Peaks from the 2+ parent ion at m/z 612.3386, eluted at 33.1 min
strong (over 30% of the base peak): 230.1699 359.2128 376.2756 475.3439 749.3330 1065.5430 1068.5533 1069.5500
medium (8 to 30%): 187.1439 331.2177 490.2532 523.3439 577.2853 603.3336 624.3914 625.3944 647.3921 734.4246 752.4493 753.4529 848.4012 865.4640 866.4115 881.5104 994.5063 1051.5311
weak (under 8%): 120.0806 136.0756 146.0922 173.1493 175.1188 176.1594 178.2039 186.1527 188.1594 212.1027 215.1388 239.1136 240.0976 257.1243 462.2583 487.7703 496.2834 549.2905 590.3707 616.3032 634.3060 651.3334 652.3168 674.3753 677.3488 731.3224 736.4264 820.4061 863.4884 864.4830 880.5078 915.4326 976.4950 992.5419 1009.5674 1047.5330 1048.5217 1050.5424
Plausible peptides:
1) [+229.1629]-EMSGDVK[+229.1629] (high)
Molecular formula: C46[13C]8H92N10[15N]2O17S; Calculated monoisotopic mass: 1222.6633 Da; Matched intensity: 51%; From protein: Annexin A6 (Anxa6, P14824); Protein's organism: Mus musculus
What each peak is:
m/z 376.28: y1
m/z 475.34: y2
m/z 590.37: y3
m/z 647.39: y4
m/z 734.42: y5
m/z 865.46: y6
m/z 359.21: b1
m/z 490.25: b2
m/z 577.29: b3
m/z 634.31: b4
m/z 749.33: b5
m/z 848.40: b6
m/z 731.32: b5-18
m/z 331.22: a1
m/z 462.26: a2
m/z 549.29: a3
m/z 820.41: a6
m/z 603.33: precursor-18(2+)
m/z 230.17: tag ion

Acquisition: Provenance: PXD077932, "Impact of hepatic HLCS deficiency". Species: Mus musculus. Conditions of this sample: run type: fraction series; material: liver; genotype: Hlcs floxed; time: 24 h fasted; tmt mix: eGFP-injected control and iCre-injected Hlcs liver knockout; fraction: 17. The sample was digested using trypsin. Which instrument and fragmentation? Orbitrap Fusion Lumos and HCD.